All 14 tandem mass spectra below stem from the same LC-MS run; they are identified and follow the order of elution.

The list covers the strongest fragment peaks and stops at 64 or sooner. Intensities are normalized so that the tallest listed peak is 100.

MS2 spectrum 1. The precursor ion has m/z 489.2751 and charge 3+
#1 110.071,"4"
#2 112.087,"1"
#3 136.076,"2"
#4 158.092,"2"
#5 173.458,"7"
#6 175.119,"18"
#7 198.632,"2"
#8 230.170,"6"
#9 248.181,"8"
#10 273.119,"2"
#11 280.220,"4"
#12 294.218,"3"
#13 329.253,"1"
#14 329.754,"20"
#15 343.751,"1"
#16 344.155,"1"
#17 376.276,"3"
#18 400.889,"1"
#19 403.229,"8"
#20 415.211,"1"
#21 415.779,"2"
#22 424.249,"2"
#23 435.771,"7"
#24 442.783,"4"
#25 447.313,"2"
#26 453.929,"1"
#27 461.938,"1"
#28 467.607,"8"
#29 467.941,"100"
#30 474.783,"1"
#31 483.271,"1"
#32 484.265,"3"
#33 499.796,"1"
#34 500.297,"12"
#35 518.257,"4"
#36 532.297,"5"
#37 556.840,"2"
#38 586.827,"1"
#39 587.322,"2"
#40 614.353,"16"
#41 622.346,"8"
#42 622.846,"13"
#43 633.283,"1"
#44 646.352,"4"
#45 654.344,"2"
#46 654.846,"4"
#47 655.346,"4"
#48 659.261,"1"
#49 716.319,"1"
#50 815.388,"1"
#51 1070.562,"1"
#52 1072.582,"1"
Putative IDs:
#1 (+229.16)-K(+229.16)VM(+15.99)DDLDR (99%)
Interpreted peaks: 112.087 Imm-R-17; 158.092 y1-17; 175.119 y1; 230.170 cleaved tag; 273.119 y2-17; 294.218 b1^2+; 343.751 b2^2+; 403.229 y3; 467.941 precursor-64^3+; 474.783 b4^2+; 483.271 precursor-18^3+; 518.257 y4; 532.297 b5^2+; 633.283 y5; 646.352 b7^2+; 716.319 y6-64; 815.388 y7-64

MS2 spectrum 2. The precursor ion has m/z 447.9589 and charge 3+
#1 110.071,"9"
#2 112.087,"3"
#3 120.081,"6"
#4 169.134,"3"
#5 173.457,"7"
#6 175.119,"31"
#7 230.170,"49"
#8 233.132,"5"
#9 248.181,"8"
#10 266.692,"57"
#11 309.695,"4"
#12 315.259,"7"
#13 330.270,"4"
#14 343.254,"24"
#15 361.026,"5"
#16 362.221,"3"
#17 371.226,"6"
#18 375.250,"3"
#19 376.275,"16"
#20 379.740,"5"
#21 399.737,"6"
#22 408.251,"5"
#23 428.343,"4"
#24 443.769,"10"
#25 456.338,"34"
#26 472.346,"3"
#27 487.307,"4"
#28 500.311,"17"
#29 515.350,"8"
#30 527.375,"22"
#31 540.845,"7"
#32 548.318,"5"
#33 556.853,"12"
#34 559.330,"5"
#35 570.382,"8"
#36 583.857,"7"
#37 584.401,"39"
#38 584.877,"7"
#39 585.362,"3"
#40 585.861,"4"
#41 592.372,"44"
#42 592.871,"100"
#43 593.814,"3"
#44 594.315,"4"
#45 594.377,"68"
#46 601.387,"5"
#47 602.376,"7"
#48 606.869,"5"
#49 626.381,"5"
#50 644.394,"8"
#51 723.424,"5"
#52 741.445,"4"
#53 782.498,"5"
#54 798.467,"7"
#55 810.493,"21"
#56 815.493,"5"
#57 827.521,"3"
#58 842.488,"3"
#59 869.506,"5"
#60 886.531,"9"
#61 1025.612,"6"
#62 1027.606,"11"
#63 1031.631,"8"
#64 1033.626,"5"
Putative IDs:
#1 (+229.16)-LIAGPEK(+229.16)R (99%)
Interpreted peaks: 112.087 Imm-R-17; 175.119 y1; 230.170 cleaved tag; 266.692 y2^2+; 315.259 a1; 343.254 b1; 371.226 y4-17^2+; 379.740 y4^2+; 399.737 y5-17^2+; 408.251 y5^2+; 428.343 a2; 443.769 y6^2+; 456.338 b2; 487.307 int. EK(+229.16); 500.311 y7^2+; 515.350 y2-17; 527.375 b3; 584.401 b4; 644.394 y3-17; 741.445 y4-17; 782.498 a6; 798.467 y5-17; 810.493 b6; 815.493 y5; 869.506 y6-17; 886.531 y6

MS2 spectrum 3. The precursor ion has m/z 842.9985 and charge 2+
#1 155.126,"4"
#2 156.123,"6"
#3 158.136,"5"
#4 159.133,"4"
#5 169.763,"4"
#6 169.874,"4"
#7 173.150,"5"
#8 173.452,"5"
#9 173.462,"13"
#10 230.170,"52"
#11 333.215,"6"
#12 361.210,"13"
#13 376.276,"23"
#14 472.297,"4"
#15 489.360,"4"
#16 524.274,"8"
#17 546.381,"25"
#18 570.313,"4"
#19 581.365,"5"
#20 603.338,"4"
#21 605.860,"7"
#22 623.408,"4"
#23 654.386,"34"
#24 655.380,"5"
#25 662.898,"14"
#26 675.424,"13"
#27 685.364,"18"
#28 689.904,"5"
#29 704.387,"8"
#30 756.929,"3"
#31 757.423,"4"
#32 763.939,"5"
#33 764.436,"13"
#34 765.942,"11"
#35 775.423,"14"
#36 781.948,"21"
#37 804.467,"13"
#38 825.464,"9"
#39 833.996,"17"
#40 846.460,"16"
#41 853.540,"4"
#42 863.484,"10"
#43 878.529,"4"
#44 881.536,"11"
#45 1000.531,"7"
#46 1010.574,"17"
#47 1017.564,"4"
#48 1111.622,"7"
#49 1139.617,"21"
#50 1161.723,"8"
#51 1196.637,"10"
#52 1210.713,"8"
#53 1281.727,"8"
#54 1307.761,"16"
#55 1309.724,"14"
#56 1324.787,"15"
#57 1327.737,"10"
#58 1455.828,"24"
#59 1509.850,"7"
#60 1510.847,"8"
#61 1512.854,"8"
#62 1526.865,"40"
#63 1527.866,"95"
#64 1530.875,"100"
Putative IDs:
#1 (+229.16)-MYK(+229.16)EEGLK(+229.16) (99%)
Interpreted peaks: 230.170 cleaved tag; 333.215 a1; 361.210 b1; 376.276 y1; 489.360 y2; 524.274 b2; 546.381 y3; 570.313 b5^2+; 581.365 y6^2+; 654.386 y7-17^2+; 662.898 y7^2+; 675.424 y4; 804.467 y5; 833.996 precursor-18^2+; 853.540 a3; 881.536 b3; 1010.574 b4; 1111.622 a5; 1139.617 b5; 1161.723 y6; 1196.637 b6; 1281.727 a7; 1307.761 y7-17; 1309.724 b7; 1324.787 y7

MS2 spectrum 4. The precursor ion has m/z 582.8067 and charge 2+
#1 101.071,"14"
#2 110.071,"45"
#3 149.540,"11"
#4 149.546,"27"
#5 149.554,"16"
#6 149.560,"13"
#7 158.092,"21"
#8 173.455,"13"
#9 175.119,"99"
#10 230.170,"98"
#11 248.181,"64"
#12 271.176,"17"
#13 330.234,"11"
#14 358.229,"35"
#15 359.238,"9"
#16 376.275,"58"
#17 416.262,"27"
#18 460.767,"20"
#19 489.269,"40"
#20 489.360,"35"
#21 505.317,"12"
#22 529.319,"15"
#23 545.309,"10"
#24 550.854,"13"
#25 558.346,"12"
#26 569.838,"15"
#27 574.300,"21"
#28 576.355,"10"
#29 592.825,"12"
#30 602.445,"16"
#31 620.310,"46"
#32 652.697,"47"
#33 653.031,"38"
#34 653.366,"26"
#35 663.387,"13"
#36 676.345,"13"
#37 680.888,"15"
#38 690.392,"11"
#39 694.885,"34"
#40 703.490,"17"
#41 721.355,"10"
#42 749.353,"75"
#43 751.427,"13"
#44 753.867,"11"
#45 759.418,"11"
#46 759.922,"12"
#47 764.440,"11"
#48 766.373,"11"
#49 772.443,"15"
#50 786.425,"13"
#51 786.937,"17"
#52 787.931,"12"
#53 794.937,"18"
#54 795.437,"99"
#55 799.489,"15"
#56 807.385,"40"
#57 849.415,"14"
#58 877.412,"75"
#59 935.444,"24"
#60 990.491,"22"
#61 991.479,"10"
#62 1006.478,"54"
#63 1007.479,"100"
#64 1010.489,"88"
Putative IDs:
#1 (+229.16)-QMMEQLR (99%)
Interpreted peaks: 101.071 Imm-Q; 158.092 y1-17; 175.119 y1; 230.170 cleaved tag; 271.176 y2-17; 330.234 a1; 358.229 b1; 416.262 y3; 489.269 b2; 545.309 y4; 574.300 precursor-17^2+; 620.310 b3; 676.345 y5; 721.355 a4; 749.353 b4; 807.385 y6; 849.415 a5; 877.412 b5; 990.491 b6

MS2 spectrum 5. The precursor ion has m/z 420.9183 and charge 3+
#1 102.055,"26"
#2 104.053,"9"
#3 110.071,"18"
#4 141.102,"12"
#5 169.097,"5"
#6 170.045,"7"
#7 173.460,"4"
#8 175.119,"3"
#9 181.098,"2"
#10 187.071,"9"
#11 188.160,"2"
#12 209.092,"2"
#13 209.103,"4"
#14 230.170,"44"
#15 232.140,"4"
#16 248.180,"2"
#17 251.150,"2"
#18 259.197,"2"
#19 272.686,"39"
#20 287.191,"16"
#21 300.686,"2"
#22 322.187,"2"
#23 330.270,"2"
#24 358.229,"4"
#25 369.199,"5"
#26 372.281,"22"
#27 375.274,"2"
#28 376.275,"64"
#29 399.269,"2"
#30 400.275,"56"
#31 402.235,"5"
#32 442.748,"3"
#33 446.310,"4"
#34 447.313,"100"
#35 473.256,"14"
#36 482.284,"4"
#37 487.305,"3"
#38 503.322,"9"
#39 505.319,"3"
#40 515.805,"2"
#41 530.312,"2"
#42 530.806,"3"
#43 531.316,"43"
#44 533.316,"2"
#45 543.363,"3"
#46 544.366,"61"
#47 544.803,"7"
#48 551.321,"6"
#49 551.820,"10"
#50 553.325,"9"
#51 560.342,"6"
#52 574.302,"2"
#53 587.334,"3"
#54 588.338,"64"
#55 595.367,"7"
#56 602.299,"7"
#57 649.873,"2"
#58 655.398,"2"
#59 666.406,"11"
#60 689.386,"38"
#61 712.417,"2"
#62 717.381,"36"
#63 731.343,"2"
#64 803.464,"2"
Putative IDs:
#1 (+229.16)-GLMGEPAK(+229.16) (99%)
Interpreted peaks: 102.055 Imm-E; 104.053 Imm-M; 141.102 int. PA-28; 169.097 int. PA; 187.071 int. GE; 230.170 cleaved tag; 259.197 a1; 272.686 y3^2+; 287.191 b1; 372.281 a2; 376.275 y1; 400.275 b2; 447.313 y2; 503.322 a3; 531.316 b3; 544.366 y3; 560.342 a4; 588.338 b4; 655.398 y4-18; 689.386 a5; 712.417 y5-18; 717.381 b5

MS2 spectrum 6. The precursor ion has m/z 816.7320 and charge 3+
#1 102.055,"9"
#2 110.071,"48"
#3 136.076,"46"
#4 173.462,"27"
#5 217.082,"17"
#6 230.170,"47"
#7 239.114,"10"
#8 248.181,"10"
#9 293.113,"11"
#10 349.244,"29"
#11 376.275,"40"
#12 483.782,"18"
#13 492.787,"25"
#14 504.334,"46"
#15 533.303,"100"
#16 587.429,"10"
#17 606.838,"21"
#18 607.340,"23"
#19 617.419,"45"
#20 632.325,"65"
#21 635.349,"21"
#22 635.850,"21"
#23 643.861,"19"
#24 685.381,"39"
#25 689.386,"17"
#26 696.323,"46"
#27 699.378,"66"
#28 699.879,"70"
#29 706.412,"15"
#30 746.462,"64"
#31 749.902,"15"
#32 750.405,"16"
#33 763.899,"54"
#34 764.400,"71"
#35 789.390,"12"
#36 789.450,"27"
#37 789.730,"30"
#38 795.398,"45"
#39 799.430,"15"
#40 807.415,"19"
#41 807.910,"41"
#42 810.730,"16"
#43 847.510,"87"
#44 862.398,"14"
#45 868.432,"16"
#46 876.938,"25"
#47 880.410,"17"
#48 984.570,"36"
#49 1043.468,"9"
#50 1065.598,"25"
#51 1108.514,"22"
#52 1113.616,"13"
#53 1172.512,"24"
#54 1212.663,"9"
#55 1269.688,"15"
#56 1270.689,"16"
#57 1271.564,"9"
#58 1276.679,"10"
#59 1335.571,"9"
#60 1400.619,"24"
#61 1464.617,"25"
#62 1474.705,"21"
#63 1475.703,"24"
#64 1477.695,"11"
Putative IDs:
#1 (+229.16)-FM(+15.99)GDPSYEYEHTELQK(+229.16) (99%)
Interpreted peaks: 102.055 Imm-E; 110.071 Imm-H; 136.076 Imm-Y; 230.170 cleaved tag; 349.244 a1; 376.275 y1; 483.782 y6-18^2+; 492.787 y6^2+; 504.334 y2; 617.419 y3; 632.325 b4-64; 696.323 b4; 746.462 y4; 795.398 precursor-64^3+; 810.730 precursor-18^3+; 847.510 y5; 862.398 b6-18; 868.432 y12-17^2+; 876.938 y12^2+; 880.410 b6; 984.570 y6; 1043.468 b7; 1108.514 b8-64; 1113.616 y7; 1172.512 b8; 1276.679 y8; 1335.571 b9; 1400.619 b10-64; 1464.617 b10

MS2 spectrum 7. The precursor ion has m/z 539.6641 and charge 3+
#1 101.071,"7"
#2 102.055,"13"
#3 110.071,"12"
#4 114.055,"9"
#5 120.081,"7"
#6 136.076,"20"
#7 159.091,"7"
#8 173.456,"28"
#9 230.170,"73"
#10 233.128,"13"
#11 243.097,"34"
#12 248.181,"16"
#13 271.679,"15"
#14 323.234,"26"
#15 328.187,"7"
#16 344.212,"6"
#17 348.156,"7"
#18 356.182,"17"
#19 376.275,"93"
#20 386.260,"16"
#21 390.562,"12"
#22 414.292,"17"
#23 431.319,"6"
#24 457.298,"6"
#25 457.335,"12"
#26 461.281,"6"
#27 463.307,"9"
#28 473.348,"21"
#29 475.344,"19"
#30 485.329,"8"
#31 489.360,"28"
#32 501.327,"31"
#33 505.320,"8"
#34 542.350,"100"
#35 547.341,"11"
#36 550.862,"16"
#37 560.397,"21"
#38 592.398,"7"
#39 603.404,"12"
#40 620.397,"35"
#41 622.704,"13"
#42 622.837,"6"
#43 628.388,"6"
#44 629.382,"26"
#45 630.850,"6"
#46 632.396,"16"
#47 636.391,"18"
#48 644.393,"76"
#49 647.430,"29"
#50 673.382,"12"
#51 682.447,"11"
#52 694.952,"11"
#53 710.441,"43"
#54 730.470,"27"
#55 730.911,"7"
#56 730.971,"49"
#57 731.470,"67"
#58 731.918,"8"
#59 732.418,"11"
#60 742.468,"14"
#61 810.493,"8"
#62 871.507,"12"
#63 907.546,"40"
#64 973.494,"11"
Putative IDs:
#1 (+229.16)-LAQPAPYSAIK(+229.16) (99%)
Interpreted peaks: 101.071 Imm-Q; 136.076 Imm-Y; 230.170 cleaved tag; 348.156 int. PYS; 376.275 y1; 414.292 b2; 489.360 y2; 542.350 b3; 560.397 y3; 647.430 y4; 682.447 a5; 710.441 b5; 810.493 y5; 907.546 y6

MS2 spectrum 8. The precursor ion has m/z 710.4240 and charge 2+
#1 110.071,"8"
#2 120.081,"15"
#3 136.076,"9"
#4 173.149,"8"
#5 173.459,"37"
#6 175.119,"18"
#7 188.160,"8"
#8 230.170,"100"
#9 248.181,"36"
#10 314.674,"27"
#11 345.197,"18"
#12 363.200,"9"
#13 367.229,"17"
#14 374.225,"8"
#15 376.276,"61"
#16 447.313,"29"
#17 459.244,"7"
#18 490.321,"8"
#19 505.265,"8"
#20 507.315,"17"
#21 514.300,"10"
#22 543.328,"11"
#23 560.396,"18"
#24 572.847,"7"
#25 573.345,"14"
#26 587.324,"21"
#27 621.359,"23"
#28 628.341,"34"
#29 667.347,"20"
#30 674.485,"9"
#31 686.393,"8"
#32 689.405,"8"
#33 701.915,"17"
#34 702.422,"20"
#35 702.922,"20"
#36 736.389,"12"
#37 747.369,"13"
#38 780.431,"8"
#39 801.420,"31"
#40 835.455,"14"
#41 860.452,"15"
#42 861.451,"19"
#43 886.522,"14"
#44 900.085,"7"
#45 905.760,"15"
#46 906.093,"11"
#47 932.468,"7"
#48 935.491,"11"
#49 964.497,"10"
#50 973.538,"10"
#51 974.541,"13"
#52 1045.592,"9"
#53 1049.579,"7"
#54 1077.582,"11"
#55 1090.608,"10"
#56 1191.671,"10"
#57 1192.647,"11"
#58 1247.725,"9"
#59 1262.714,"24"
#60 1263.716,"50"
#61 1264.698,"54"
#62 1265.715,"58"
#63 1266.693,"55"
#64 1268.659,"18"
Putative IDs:
#1 (+229.16)-GSMNQLIAK(+229.16) (90%)
Interpreted peaks: 230.170 cleaved tag; 374.225 b2; 376.276 y1; 447.313 y2; 505.265 b3; 560.396 y3; 701.915 precursor-17^2+; 702.422 precursor-17^2+ isotope; 702.922 precursor-17^2+ 2nd isotope; 747.369 b5; 860.452 b6; 973.538 b7

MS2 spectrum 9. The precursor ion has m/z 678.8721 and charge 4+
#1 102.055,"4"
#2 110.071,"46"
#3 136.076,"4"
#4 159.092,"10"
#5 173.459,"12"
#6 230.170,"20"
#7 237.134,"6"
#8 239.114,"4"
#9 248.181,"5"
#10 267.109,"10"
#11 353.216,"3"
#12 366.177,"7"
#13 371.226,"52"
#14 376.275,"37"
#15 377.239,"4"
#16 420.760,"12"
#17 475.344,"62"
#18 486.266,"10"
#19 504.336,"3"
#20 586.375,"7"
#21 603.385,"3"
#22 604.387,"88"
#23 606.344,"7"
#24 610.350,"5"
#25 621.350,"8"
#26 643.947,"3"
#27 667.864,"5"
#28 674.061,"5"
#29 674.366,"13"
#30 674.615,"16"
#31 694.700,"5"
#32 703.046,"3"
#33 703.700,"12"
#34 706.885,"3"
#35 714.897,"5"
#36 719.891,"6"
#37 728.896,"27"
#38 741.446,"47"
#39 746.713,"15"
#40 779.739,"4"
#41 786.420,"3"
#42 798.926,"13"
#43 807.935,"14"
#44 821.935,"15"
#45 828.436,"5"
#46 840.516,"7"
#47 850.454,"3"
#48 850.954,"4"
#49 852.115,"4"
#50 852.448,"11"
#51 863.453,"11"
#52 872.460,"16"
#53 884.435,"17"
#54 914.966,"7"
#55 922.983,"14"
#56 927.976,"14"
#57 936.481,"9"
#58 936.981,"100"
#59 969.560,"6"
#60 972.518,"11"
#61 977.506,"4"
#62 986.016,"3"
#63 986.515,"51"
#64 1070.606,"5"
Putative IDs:
#1 (+229.16)-FTQYDK(+229.16)NTWTEVHEVK(+229.16) (99%)
Interpreted peaks: 102.055 Imm-E; 110.071 Imm-H; 136.076 Imm-Y; 159.092 Imm-W; 230.170 cleaved tag; 237.134 int. VH; 239.114 int. HE-28; 267.109 int. HE; 366.177 int. EVH; 371.226 y4^2+; 376.275 y1; 377.239 b1; 420.760 y5^2+; 475.344 y2; 586.375 y3-18; 604.387 y3; 606.344 b3; 610.350 y11^3+; 621.350 b6^2+; 674.366 precursor-18^4+; 674.615 precursor-17^4+; 703.046 y13^3+; 703.700 b13^3+; 719.891 b8-18^2+; 728.896 b8^2+; 741.446 y4; 746.713 b14^3+; 779.739 b15^3+; 821.935 b9^2+; 840.516 y5; 863.453 b10-18^2+; 872.460 b10^2+; 884.435 b5; 927.976 b11-18^2+; 936.981 b11^2+; 969.560 y6; 977.506 b12-18^2+; 986.515 b12^2+; 1070.606 y7

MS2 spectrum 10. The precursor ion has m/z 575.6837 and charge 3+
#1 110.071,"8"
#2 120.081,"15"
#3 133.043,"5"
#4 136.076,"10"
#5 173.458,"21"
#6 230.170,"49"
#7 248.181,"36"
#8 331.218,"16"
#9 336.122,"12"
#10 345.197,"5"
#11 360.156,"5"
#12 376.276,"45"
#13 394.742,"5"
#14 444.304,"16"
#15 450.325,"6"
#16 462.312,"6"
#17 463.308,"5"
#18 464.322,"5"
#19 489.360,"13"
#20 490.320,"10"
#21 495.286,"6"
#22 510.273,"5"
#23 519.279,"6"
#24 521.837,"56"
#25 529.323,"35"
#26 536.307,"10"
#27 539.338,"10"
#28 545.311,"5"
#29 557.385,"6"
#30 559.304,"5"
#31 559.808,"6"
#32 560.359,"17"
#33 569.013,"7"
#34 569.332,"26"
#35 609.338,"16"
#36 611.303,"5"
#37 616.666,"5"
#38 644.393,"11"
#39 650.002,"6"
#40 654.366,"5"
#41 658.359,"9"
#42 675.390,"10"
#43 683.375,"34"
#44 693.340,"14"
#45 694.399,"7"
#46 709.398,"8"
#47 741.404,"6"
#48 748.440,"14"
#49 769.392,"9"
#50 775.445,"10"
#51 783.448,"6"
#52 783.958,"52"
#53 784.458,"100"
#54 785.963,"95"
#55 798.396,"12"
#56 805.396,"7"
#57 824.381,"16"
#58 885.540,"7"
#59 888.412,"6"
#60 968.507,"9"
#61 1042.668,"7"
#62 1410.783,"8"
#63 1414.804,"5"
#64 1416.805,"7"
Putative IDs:
#1 (+229.16)-GK(+229.16)IGLDFC(+57.02)K(+229.16) (99%)
Interpreted peaks: 120.081 Imm-F; 133.043 Imm-C(cam); 230.170 cleaved tag; 376.276 y1; 464.322 b5^2+; 519.279 y2-17; 521.837 b6^2+; 536.307 y2; 675.390 b8^2+; 683.375 y3; 798.396 y4; 968.507 y6; 1042.668 b6

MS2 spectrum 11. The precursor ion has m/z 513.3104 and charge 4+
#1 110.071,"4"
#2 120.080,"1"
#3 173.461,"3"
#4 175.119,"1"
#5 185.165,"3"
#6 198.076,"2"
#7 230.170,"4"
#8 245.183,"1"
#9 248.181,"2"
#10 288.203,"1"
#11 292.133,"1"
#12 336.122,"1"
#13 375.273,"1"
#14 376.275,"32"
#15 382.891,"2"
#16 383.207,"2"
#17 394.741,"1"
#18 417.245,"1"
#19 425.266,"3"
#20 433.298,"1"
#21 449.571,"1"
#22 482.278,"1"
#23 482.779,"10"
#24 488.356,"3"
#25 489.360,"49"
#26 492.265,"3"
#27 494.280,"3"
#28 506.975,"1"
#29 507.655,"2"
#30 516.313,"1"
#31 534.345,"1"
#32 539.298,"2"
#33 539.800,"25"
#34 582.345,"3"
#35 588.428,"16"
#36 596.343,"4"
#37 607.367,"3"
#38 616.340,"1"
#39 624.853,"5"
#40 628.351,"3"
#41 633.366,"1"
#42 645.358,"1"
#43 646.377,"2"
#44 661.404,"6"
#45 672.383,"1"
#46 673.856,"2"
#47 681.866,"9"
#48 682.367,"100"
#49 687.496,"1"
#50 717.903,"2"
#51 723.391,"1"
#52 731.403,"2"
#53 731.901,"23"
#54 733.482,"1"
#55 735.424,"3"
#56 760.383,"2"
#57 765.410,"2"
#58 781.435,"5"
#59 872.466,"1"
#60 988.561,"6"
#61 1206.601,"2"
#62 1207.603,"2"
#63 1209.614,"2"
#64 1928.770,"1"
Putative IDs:
#1 (+229.16)-FDK(+229.16)DNIGDVVIK(+229.16) (99%)
Interpreted peaks: 120.080 Imm-F; 230.170 cleaved tag; 245.183 y2^2+; 376.275 y1; 425.266 b3^2+; 482.779 b4^2+; 489.360 y2; 492.265 b2; 539.800 b5^2+; 588.428 y3; 596.343 b6^2+; 616.340 b7-17^2+; 624.853 b7^2+; 673.856 b8-17^2+; 682.367 b8^2+; 687.496 y4; 723.391 b9-17^2+; 731.901 b9^2+; 781.435 b10^2+

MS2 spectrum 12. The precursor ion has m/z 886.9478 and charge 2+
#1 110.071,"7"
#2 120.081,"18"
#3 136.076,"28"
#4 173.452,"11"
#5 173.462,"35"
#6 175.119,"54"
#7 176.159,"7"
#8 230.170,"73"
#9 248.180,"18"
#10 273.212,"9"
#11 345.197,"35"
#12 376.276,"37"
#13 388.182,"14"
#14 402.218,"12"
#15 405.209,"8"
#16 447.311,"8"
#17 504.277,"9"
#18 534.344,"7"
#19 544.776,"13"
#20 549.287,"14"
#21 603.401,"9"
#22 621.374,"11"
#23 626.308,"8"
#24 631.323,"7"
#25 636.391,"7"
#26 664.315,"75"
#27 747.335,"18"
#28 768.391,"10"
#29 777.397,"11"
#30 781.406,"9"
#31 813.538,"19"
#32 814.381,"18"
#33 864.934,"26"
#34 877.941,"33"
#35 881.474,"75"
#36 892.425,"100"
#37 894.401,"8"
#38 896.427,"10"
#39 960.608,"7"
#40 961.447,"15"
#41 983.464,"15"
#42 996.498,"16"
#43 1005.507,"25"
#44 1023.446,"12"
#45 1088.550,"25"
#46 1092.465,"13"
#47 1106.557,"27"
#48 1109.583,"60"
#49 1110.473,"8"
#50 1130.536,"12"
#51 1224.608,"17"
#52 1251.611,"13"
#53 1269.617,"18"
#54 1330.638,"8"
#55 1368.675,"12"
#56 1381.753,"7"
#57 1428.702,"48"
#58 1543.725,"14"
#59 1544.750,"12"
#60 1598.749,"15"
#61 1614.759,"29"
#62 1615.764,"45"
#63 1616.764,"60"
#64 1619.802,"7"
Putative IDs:
#1 (+229.16)-DGFDLDLTYVTER (99%)
Interpreted peaks: 120.081 Imm-F; 136.076 Imm-Y; 175.119 y1; 230.170 cleaved tag; 345.197 b1; 388.182 y3-17; 402.218 b2; 405.209 y3; 504.277 y4; 549.287 b3; 664.315 b4; 768.391 y6; 777.397 b5; 877.941 precursor-18^2+; 881.474 y7; 892.425 b6; 996.498 y8; 1005.507 b7; 1088.550 b8-18; 1106.557 b8; 1109.583 y9; 1224.608 y10; 1251.611 b9-18; 1269.617 b9; 1368.675 b10; 1428.702 y12

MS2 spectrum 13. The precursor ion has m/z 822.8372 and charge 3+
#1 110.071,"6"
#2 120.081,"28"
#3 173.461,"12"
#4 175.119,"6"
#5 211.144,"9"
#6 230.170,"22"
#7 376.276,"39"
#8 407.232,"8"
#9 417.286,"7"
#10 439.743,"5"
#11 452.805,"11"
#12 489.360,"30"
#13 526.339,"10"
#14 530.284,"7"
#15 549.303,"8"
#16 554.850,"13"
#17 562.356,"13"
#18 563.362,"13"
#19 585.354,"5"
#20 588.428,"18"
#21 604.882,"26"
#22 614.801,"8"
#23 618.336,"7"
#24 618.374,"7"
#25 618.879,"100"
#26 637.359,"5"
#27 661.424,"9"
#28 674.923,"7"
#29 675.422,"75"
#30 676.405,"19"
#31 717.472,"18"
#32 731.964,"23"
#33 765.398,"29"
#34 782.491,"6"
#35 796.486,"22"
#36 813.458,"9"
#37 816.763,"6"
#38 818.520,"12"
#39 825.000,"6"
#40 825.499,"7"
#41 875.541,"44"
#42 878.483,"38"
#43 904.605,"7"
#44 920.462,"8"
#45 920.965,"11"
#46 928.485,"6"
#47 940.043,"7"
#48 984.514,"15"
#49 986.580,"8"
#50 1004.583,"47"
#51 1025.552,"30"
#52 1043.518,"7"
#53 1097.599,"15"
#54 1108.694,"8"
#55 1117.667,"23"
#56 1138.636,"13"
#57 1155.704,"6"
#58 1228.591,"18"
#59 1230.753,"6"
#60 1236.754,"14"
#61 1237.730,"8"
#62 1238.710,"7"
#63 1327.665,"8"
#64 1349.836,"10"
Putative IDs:
#1 (+229.16)-K(+229.16)FVAFGQLIEGTEVLK(+229.16) (99%)
Interpreted peaks: 120.081 Imm-F; 230.170 cleaved tag; 376.276 y1; 417.286 b3^2+; 452.805 b4^2+; 489.360 y2; 526.339 b5^2+; 554.850 b6^2+; 588.428 y3; 618.879 b7^2+; 675.422 b8^2+; 717.472 y4; 731.964 b9^2+; 796.486 b10^2+; 818.520 y5; 825.000 b11^2+; 825.499 b11^2+ isotope; 875.541 y6; 904.605 b4; 940.043 b13^2+; 986.580 y7-18; 1004.583 y7; 1108.694 b6; 1117.667 y8; 1230.753 y9; 1236.754 b7; 1349.836 b8

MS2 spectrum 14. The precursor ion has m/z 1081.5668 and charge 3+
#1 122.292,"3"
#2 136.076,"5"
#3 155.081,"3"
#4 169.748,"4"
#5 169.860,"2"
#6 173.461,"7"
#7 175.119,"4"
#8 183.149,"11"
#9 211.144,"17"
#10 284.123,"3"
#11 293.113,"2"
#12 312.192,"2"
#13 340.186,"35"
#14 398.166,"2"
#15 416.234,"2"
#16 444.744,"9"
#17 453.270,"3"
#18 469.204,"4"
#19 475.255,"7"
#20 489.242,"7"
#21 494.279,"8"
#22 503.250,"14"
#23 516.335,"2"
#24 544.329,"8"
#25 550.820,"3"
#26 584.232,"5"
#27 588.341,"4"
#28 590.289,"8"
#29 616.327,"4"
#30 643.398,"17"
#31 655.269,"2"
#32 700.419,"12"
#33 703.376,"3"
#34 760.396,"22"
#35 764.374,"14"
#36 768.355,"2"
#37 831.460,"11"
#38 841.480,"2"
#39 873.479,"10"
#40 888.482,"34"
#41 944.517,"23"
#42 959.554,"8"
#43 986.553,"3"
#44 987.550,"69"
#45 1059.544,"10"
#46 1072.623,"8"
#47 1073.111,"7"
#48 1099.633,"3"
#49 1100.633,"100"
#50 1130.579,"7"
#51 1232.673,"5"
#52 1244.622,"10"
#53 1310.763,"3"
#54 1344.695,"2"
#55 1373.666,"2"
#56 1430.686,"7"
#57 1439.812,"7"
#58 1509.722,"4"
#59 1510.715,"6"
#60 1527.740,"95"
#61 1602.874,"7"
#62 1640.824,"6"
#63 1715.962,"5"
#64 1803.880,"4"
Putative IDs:
#1 (+229.16)-SNLVGMGVIPLEYLPGENADALGLTGQER (99%)
Interpreted peaks: 136.076 Imm-Y; 155.081 int. PG; 175.119 y1; 183.149 int. IP-28; 211.144 int. IP; 284.123 int. PGE; 293.113 int. EY; 340.186 int. PLE; 398.166 int. PGEN; 453.270 int. IPLE; 469.204 int. PGENA; 489.242 y4; 503.250 int. PLEY; 516.335 a3; 544.329 b3; 584.232 int. PGENAD; 590.289 y5; 643.398 b4; 700.419 b5; 703.376 y6; 760.396 y7; 764.374 y15^2+; 831.460 b6; 873.479 y8; 888.482 b7; 944.517 y9; 959.554 a8; 987.550 b8; 1059.544 y10; 1100.633 b9; 1130.579 y11; 1244.622 y12; 1310.763 b11; 1373.666 y13; 1430.686 y14; 1439.812 b12; 1509.722 y15-18; 1510.715 y15-17; 1527.740 y15; 1602.874 b13; 1640.824 y16; 1715.962 b14; 1803.880 y17

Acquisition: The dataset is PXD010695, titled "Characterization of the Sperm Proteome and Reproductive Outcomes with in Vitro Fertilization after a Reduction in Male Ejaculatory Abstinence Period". The sample was obtained from Homo sapiens. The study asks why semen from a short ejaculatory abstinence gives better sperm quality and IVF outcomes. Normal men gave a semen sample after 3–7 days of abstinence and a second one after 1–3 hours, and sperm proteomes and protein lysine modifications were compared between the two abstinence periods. The sample: material: sperm from semen; clinical group: normal. Cleaved with trypsin. Data were collected with HCD fragmentation on Orbitrap Fusion.